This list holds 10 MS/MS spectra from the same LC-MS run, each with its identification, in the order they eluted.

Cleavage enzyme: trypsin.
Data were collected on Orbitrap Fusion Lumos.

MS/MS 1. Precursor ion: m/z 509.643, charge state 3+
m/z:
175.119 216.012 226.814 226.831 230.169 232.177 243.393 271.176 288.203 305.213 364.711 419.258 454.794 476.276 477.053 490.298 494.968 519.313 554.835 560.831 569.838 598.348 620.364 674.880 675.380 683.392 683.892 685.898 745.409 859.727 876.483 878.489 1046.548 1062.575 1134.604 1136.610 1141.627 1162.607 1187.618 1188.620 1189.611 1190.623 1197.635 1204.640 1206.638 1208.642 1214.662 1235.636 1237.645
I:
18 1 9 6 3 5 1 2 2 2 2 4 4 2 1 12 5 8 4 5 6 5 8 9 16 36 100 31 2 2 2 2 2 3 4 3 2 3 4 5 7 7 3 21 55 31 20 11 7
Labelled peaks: 175.12 = y(1) +R; 288.20 = y(2) +L; 490.30 = y(4) +TT; 554.84 = y(7)(2+) +GK[+304.2071]E; 419.26 = b(1) +[+304.2071]-N; 476.28 = b(2) +G; 454.79 = b(3)(2+) +K[+304.2071]; 519.31 = b(4)(2+) +E; 569.84 = b(5)(2+) +T; 620.36 = b(6)(2+) +T; 271.18 = y(2)-17; 560.83 = b(5)-18(2+); 305.21 = whole tag
Putative peptide: [+304.2071]-NGK[+304.2071]ETTLR (0.90)
Elemental formula: C53[13C]14H117N15[15N]4O20; Calculated mass: 1525.9073 Da; Intensity explained: 15%; Bonds covered: 7 of 7

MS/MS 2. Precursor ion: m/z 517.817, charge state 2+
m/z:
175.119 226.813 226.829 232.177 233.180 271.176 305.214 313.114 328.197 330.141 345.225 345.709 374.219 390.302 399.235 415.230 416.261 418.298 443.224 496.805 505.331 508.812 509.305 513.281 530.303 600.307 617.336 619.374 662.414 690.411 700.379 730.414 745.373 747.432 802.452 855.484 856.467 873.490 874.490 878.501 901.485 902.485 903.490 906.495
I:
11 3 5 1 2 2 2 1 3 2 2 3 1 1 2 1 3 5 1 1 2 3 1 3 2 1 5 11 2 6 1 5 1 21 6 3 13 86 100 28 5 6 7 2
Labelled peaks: 175.12 = y(1) +R; 345.23 = y(3) +GI; 416.26 = y(4) +A; 530.30 = y(5) +N; 617.34 = y(6) +S; 418.30 = b(1) +[+304.2071]-L; 505.33 = b(2) +S; 619.37 = b(3) +N; 690.41 = b(4) +A; 747.43 = b(5) +G; 271.18 = y(2)-17; 328.20 = y(3)-17; 399.24 = y(4)-17; 513.28 = y(5)-17; 600.31 = y(6)-17; 390.30 = a(1); 662.41 = a(4); 508.81 = parent-18(2+); 509.31 = parent-17(2+); 330.14 = internal-SNAG; 305.21 = whole tag
Putative peptide: [+304.2071]-LSNAGIR (0.99)
Elemental formula: C38[13C]7H80N12[15N]2O13; Calculated mass: 1033.6205 Da; Intensity explained: 24%; Bonds covered: 6 of 6

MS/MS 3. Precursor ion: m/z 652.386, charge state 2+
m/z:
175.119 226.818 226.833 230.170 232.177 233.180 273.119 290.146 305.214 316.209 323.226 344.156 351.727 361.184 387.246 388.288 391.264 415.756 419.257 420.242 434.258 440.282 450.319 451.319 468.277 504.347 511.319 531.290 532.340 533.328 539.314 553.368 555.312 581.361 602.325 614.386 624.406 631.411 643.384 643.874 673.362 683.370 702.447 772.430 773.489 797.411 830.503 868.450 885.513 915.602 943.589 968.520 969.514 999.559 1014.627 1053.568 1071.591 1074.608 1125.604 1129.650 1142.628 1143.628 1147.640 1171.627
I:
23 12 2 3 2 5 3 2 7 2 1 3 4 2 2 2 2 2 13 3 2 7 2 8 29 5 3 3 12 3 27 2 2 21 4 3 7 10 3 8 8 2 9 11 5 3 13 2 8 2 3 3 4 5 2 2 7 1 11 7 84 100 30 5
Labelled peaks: 175.12 = y(1) +R; 290.15 = y(2) +D; 361.18 = y(3) +A; 531.29 = y(5) +GL; 602.33 = y(6) +A; 673.36 = y(7) +A; 772.43 = y(8) +V; 885.51 = y(9) +I; 419.26 = b(1) +[+304.2071]-N; 532.34 = b(2) +I; 631.41 = b(3) +V; 702.45 = b(4) +A; 773.49 = b(5) +A; 830.50 = b(6) +G; 943.59 = b(7) +L; 1014.63 = b(8) +A; 1129.65 = b(9) +D; 273.12 = y(2)-17; 344.16 = y(3)-17; 434.26 = y(9)-18(2+); 614.39 = b(3)-17; 391.26 = a(1); 504.35 = a(2); 643.38 = parent-18(2+); 643.87 = parent-17(2+); 305.21 = whole tag
Putative peptide: [+304.2071]-NIVAAGLADR (0.99)
Elemental formula: C50[13C]7H99N15[15N]2O17; Calculated mass: 1302.7580 Da; Intensity explained: 29%; Bonds covered: 9 of 9

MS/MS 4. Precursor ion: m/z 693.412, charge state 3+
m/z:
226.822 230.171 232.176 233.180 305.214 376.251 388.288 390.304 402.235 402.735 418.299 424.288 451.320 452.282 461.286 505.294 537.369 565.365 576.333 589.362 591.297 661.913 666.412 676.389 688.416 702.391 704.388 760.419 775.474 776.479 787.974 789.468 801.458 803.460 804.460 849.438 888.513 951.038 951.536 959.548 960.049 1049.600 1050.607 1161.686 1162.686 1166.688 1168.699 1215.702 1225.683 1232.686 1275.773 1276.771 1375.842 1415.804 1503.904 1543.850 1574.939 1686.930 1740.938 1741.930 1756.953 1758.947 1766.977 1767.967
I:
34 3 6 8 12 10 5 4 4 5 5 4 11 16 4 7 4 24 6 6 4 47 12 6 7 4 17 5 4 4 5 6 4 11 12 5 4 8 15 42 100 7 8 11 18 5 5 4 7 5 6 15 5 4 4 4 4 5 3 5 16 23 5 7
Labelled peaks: 1049.60 = y(6); 1162.69 = y(7) +I; 1275.77 = y(8) +I; 376.25 = b(1) +[+304.2071]-A; 505.29 = b(2) +E; 576.33 = b(3) +A; 704.39 = b(4) +Q; 803.46 = b(5) +V; 775.47 = y(4)-17; 305.21 = whole tag; 1050.61 = y(6) M+1
Putative peptide: [+304.2071]-AEAQVIIEQANK[+304.2071]R (0.90)
Elemental formula: C78[13C]14H158N22[15N]4O27; Calculated mass: 2077.2141 Da; Intensity explained: 16%; Bonds covered: 7 of 12

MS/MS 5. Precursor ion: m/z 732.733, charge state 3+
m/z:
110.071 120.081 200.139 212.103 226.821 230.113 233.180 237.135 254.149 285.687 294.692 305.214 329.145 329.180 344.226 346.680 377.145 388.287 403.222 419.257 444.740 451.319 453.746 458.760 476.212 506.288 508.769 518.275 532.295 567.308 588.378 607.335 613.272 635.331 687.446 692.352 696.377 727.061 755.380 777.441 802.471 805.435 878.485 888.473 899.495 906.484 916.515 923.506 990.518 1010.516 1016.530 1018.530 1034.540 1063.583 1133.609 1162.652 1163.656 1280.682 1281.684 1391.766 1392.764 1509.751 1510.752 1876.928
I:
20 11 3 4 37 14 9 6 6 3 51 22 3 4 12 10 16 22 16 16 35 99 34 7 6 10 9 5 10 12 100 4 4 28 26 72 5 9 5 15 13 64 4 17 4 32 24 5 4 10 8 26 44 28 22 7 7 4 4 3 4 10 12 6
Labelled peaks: 451.32 = y(1) +K[+304.2071]; 588.38 = y(2) +H; 294.69 = y(2)(2+); 687.45 = y(3) +V; 344.23 = y(3)(2+); 802.47 = y(4) +D; 916.52 = y(5) +N; 458.76 = y(5)(2+); 1063.58 = y(6) +F; 532.30 = y(6)(2+); 1162.65 = y(7) +V; 1391.77 = y(9) +TQ; 696.38 = y(9)(2+); 419.26 = b(1) +[+304.2071]-N; 506.29 = b(2) +S; 635.33 = b(3) +E; 692.35 = b(4) +G; 805.44 = b(5) +L; 906.48 = b(6) +T; 1034.54 = b(7) +Q; 1133.61 = b(8) +V; 1280.68 = b(9) +F; 1509.75 = b(11) +ND; 899.50 = y(5)-17; 888.47 = b(6)-18; 1016.53 = b(7)-18; 607.34 = a(3); 777.44 = a(5); 878.49 = a(6); 727.06 = parent-17(3+); 212.10 = internal-TQ-18; 230.11 = internal-TQ; 237.14 = internal-VH; 329.15 = internal-NDV; 329.18 = internal-TQV; 377.15 = internal-FND; 476.21 = internal-VFND; 110.07 = imm(H); 120.08 = imm(F); 305.21 = whole tag; 1163.66 = y(7) M+1; 1281.68 = b(9) M+1; 1392.76 = y(9) M+1; 1510.75 = b(11) M+1
Putative peptide: [+304.2071]-NSEGLTQVFNDVHK[+304.2071] (0.99)
Elemental formula: C84[13C]14H156N22[15N]4O30; Calculated mass: 2195.1832 Da; Intensity explained: 77%; Bonds covered: 13 of 13

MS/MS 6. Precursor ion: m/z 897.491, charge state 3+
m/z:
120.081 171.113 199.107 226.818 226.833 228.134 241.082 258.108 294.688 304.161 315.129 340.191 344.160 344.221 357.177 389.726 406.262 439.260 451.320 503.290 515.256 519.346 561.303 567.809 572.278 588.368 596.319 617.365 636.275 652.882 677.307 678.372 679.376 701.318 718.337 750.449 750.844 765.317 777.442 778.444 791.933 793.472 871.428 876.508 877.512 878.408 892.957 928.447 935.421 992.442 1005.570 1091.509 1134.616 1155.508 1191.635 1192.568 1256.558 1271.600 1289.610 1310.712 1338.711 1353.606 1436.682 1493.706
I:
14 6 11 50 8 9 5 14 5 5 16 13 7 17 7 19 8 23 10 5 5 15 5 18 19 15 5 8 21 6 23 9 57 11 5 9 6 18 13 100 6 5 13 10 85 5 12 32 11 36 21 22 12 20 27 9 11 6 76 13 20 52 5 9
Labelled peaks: 451.32 = y(1) +K[+304.2071]; 793.47 = y(4) +DQV; 617.37 = b(8)(2+); 652.88 = b(9)(2+) +A; 791.93 = b(11)(2+) +YD; 892.96 = b(13)(2+) +SD; 120.08 = imm(F)
Putative peptide: [+304.2071]-RNEFIIGVAYDSDIDQVK[+304.2071] (0.90)
Elemental formula: C108[13C]14H194N26[15N]4O37; Calculated mass: 2689.4572 Da; Intensity explained: 5%; Bonds covered: 6 of 17

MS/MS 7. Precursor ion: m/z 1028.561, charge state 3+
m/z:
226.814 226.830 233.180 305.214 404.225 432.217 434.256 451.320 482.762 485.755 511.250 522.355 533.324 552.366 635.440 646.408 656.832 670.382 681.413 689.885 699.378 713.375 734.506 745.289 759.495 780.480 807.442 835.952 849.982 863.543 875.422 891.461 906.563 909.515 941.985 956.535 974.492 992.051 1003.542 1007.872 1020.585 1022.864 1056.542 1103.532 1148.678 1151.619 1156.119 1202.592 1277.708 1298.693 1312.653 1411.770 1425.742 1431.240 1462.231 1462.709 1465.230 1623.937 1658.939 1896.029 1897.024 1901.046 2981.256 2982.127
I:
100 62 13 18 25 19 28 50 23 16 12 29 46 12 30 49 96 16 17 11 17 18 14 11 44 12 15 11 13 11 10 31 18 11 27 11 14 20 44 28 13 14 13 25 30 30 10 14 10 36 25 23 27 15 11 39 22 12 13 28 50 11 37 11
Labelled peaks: 451.32 = y(1) +K[+304.2071]; 522.36 = y(2) +A; 635.44 = y(3) +L; 734.51 = y(4) +V; 863.54 = y(5) +E; 1148.68 = y(8) +PTS; 1658.94 = y(13); 533.32 = b(2) +[+304.2071]-LD; 670.38 = b(3) +H; 807.44 = b(4) +H; 404.23 = b(4)(2+); 485.76 = b(5)(2+) +Y; 1312.65 = b(8) +LND; 656.83 = b(8)(2+); 1425.74 = b(9) +I; 713.38 = b(9)(2+); 511.25 = internal-PGLEN; 305.21 = whole tag
Putative peptide: [+304.2071]-LDHHYLNDIPGLENPTSEVLAK[+304.2071] (0.99)
Elemental formula: C126[13C]14H221N31[15N]4O42; Calculated mass: 3082.6584 Da; Intensity explained: 31%; Bonds covered: 12 of 21
Likely also present: [+304.2071]-EVLIFGGQEVETK[+304.2071] (2+, m/z 1029.09): 552.37 = y(2); 646.41 = b(3); 681.41 = y(3); 759.50 = b(4); 780.48 = y(4); 906.56 = b(5); 909.52 = y(5); 1151.62 = y(8); 1277.71 = b(9); 1298.69 = y(9); 1411.77 = y(10)

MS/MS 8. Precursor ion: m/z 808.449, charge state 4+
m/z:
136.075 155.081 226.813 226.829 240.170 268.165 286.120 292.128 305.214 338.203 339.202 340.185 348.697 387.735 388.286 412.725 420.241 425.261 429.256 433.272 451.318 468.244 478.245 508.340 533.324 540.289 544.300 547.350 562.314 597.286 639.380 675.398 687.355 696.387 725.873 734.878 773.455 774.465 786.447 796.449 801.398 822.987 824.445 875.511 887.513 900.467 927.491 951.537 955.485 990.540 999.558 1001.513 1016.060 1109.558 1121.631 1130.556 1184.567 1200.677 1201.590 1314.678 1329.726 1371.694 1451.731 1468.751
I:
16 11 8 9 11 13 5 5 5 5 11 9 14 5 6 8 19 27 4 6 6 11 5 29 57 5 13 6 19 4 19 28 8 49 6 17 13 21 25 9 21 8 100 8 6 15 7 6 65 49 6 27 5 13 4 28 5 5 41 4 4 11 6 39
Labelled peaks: 451.32 = y(1) +K[+304.2071]; 508.34 = y(2) +G; 639.38 = y(3) +M; 786.45 = y(4) +F; 999.56 = y(6) +NV; 773.46 = y(8)(2+) +NK[+304.2071]; 822.99 = y(9)(2+) +V; 887.51 = y(10)(2+) +E; 951.54 = y(11)(2+) +Q; 1016.06 = y(12)(2+) +E; 433.27 = b(1) +[+304.2071]-Q; 562.31 = b(2) +E; 675.40 = b(3) +I; 774.47 = b(4) +V; 875.51 = b(5) +T; 990.54 = b(6) +D; 1200.68 = b(8) +PL; 1329.73 = b(9) +E; 544.30 = b(2)-18; 340.19 = internal-PLE; 468.24 = internal-PLEQ; 597.29 = internal-PLEQE; 305.21 = whole tag
Putative peptide: [+304.2071]-QEIVTDPLEQEVNK[+304.2071]NVFMGK[+304.2071] (0.99)
Elemental formula: C125[13C]21H239N29[15N]6O43S; Calculated mass: 3229.7838 Da; Intensity explained: 30%; Bonds covered: 16 of 19
Likely also present: [+304.2071]-DIYQMPGIAETVNFDHIR (3+, m/z 808.41): 425.26 = y(3); 533.32 = b(2); 540.29 = y(4); 687.36 = y(5); 696.39 = b(3); 801.40 = y(6); 824.45 = b(4); 900.47 = y(7); 955.49 = b(5); 1001.51 = y(8); 1109.56 = b(7); 1130.56 = y(9); 1201.59 = y(10); 1314.68 = y(11); 1371.69 = y(12); 1468.75 = y(13)

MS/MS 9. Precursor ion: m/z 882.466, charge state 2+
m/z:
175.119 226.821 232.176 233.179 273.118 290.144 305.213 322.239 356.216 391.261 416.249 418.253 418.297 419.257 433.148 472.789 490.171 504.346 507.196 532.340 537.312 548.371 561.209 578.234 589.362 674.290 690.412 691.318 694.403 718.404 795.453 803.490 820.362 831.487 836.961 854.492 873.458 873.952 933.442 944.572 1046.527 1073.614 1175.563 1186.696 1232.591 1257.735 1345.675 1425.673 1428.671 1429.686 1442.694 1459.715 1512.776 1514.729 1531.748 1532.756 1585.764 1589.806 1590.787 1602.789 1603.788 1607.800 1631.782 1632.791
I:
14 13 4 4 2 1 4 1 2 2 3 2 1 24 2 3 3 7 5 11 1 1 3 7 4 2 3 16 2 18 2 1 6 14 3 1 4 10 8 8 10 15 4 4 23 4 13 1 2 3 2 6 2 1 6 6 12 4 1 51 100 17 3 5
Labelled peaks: 175.12 = y(1) +R; 290.14 = y(2) +D; 507.20 = y(4) +GC[+57.0215]; 578.23 = y(5) +A; 691.32 = y(6) +L; 820.36 = y(7) +E; 933.44 = y(8) +L; 1046.53 = y(9) +I; 1175.56 = y(10) +E; 1232.59 = y(11) +G; 1345.68 = y(12) +I; 419.26 = b(1) +[+304.2071]-N; 532.34 = b(2) +I; 589.36 = b(3) +G; 718.40 = b(4) +E; 831.49 = b(5) +I; 944.57 = b(6) +L; 1073.61 = b(7) +E; 1186.70 = b(8) +L; 1257.74 = b(9) +A; 1589.81 = b(12) +GC[+57.0215]D; 273.12 = y(2)-17; 433.15 = y(3)-17; 490.17 = y(4)-17; 561.21 = y(5)-17; 674.29 = y(6)-17; 391.26 = a(1); 504.35 = a(2); 690.41 = a(4); 803.49 = a(5); 873.46 = parent-18(2+); 873.95 = parent-17(2+); 356.22 = internal-EIL; 305.21 = whole tag
Putative peptide: [+304.2071]-NIGEILELAGC[+57.0215]DR (0.99)
Elemental formula: C68[13C]7H127N19[15N]2O25S; Calculated mass: 1762.9208 Da; Intensity explained: 49%; Bonds covered: 11 of 12

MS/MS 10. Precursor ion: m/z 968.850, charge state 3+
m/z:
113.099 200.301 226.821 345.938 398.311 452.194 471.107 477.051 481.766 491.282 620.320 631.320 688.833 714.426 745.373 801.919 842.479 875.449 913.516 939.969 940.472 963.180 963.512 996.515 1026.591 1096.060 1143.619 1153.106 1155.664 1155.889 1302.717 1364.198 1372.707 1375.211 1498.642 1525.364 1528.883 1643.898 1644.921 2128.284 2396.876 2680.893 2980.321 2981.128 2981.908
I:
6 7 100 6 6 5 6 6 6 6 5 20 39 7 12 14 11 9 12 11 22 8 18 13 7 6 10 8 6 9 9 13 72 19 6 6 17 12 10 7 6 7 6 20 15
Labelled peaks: 714.43 = y(7); 842.48 = y(8) +Q; 913.52 = y(9) +A; 1026.59 = y(10) +I; 1155.66 = y(11) +E; 1302.72 = y(12) +F; 1528.88 = y(14) +IL; 1643.90 = y(15) +D; 491.28 = b(2) +[+304.2071]-GE; 620.32 = b(3) +E; 481.77 = b(6)(2+) +VSR; 631.32 = b(9)(2+) +PSD; 688.83 = b(10)(2+) +D; 745.37 = b(11)(2+) +I; 801.92 = b(12)(2+) +L; 875.45 = b(13)(2+) +F; 939.97 = b(14)(2+) +E; 996.52 = b(15)(2+) +I; 1096.06 = b(17)(2+) +AQ; 963.51 = y(18)-17(2+); 1143.62 = b(18)-18(2+); 963.18 = parent-17(3+); 940.47 = b(14)(2+) M+1
Putative peptide: [+304.2071]-GEEVSRPSDDILFEIAQLAAQGVR (0.99)
Elemental formula: C120[13C]7H207N33[15N]2O42; Calculated mass: 2903.5313 Da; Intensity explained: 45%; Bonds covered: 12 of 23